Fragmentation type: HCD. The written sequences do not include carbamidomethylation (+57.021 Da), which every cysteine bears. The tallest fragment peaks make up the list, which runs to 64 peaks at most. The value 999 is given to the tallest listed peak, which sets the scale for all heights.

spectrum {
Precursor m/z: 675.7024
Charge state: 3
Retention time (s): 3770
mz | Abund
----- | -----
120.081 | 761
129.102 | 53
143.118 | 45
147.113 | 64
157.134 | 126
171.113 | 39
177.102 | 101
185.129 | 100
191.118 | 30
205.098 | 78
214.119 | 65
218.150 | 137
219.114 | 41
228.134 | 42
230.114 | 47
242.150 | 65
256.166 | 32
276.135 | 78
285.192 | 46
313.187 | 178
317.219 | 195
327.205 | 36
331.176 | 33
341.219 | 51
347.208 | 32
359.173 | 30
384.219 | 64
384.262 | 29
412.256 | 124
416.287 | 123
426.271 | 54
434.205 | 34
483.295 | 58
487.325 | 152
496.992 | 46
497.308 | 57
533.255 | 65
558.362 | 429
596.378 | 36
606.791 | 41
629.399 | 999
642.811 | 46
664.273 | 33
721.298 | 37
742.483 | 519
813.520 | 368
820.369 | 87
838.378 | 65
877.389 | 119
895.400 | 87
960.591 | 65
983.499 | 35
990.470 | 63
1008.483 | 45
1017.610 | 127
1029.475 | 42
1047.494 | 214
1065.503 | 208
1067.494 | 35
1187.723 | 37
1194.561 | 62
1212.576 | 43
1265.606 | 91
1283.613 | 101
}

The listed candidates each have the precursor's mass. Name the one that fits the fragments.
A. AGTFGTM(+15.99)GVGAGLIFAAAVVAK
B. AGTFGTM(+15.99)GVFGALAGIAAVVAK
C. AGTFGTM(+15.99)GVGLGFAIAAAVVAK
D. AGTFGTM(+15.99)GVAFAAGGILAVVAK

C fits best. Ion matches (b and y): 12 for A, 10 for B, 20 for C and 9 for D.

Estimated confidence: 0.99
Interpreted peaks: 629.40 y7 | 120.08 Imm-F | 742.48 y8 | 558.36 y6 | 813.52 y9 | 1047.49 b12-H2O | 1065.50 b12 | 317.22 y3 | 313.19 AAAV internal | 487.33 y5 | 218.15 y2 | 1017.61 y11 | 157.13 AI-CO internal | 416.29 y4 | 877.39 b10-H2O | 177.10 FG-CO internal | 1283.61 b14 | 185.13 AI internal | 1265.61 b14-H2O | 820.37 b9-H2O | 895.40 b10 | 205.10 FG internal | 276.14 GFA internal | 838.38 b9 | 214.12 GVG internal | 960.59 y10 | 242.15 AAV internal | 147.11 y1 | 990.47 b11-H2O | 1194.56 b13-H2O | 129.10 y1-H2O | 341.22 AAVV internal | 230.11 b3 | 1008.48 b11 | 143.12 GL-CO internal | 1212.58 b13 | 228.13 GLG internal | 219.11 FA internal | 171.11 GL internal | 721.30 b8-H2O | 1187.72 y13 | 327.21 GVGL internal | 434.21 b5 | 664.27 b7-H2O | 256.17 AIA internal | 359.17 b4-H2O | 191.12 FA-CO internal